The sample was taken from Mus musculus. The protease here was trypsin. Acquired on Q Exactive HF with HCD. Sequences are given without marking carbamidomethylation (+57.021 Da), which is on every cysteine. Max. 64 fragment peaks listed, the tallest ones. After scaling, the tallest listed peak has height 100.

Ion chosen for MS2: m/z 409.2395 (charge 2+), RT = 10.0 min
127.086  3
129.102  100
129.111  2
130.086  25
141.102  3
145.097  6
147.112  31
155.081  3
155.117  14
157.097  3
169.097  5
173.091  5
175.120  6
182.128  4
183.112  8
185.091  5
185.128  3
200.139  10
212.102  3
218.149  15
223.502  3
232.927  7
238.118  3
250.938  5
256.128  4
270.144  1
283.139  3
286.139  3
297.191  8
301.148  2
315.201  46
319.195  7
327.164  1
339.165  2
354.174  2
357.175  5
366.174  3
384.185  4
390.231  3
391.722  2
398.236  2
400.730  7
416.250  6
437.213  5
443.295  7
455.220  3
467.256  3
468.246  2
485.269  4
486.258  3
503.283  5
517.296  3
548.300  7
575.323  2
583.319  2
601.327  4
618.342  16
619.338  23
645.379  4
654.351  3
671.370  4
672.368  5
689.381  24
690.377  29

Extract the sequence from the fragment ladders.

Precursor at m/z 409.2395 and 2+, hence neutral mass 816.464 Da.

y series, read from the C-terminus, beginning at water plus a proton (19.018):
y1 147.112: +128.094 = K
y2 218.149: +71.037 = A
y3 315.201: +97.052 = P
y4 416.250: +101.049 = T
y5 517.296: +101.046 = T
y6 618.342: +101.046 = T
y7 689.381: +71.039 = A
What is left from the last y ion to MH+: 128.09 = K

Start at 1.007 (a proton) and follow the b series from the N-terminus:
b2 200.139: +199.132 = a gap that could be A + K
b? 503.283: +303.144 = a gap that could be M(+15.99) + R
b? 671.370: +168.087 = a gap that could be A + P
Mass difference, last b ion to MH+ minus H2O: 128.09 = K

Match: KATTTPAK, calculated mass 816.471 Da.

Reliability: 0.99
Fragment ions:
129.102 y1-H2O
315.201 y3
147.112 y1
130.086 y1-NH3
689.381 y7
618.342 y6
218.149 y2
200.139 b2
183.112 b2-NH3
297.191 y3-H2O
400.730 p-NH3(2+)
145.097 int. AT-CO
416.250 y4
169.097 int. PA
503.283 b5
173.091 int. AT
671.370 b7
182.128 b2-H2O
485.269 b5-H2O
141.102 int. PA-CO
517.296 y5
486.258 b5-NH3
155.081 int. AT-H2O
398.236 y4-H2O
270.144 int. TPA
Probably co-isolated: KAAGTATAK, 2+, precursor 409.74. Ions: y3 319.195, y4 390.231, y6 548.300, b7 601.327, y7 619.338, b8 672.368, y8 690.377